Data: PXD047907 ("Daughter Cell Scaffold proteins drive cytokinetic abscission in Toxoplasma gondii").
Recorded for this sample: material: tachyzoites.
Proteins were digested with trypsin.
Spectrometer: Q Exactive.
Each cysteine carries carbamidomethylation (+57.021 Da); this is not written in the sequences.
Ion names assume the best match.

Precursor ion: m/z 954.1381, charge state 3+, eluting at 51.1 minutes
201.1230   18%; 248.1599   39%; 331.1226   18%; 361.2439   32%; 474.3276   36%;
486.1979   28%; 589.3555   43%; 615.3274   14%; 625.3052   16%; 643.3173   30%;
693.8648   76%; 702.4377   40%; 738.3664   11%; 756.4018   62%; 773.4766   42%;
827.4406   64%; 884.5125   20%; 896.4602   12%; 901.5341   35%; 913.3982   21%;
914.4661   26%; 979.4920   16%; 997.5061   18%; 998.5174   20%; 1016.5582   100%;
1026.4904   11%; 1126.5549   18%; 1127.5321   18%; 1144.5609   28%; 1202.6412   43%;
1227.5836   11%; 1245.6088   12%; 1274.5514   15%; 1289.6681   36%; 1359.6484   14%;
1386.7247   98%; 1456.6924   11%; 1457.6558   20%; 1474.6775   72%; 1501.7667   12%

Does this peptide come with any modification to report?
No, there is none to report.

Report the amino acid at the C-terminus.
K = lysine.

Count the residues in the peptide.
Length: 26 residues.

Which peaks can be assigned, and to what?
248.1599 is y2, 361.2439 is y3, 474.3276 is y4, 589.3555 is y5, 702.4377 is y6, 773.4766 is y7, 901.5341 is y8, 1016.5582 is y9, 1202.6412 is y10, 1289.6681 is y11, 1386.7247 is y12, 693.8648 is y12^2, 201.1230 is b2, 643.3173 is b6, 756.4018 is b7, 827.4406 is b8, 914.4661 is b9, 1144.5609 is b11, 1245.6088 is b12, 1359.6484 is b13, 1474.6775 is b14, 884.5125 is y8-NH3, 625.3052 is b6-H2O, 896.4602 is b9-H2O, 997.5061 is b10-H2O, 1126.5549 is b11-H2O, 1457.6558 is b14-NH3, 1127.5321 is b21-H2O^2, 615.3274 is a6, 331.1226 is int TND, 486.1979 is int DPSW, 998.5174 is b10-H2O iso1

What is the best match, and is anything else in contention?
SIFASHIASTETNDPSWDQALDLLTK
Confidence: 99%

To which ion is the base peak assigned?
mz=1016.5582; ion=y9; description=the last 9 residues (DQALDLLTK), charge 1+

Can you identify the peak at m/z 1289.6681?
m/z 1289.6681, ion y11, the last 11 residues (SWDQALDLLTK), charge 1+.

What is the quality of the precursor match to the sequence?
From the calculated m/z, 954.1382, an error of -0.1 ppm follows.

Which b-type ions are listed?
b2, b6, b7, b8, b9, b11, b12, b13 and b14.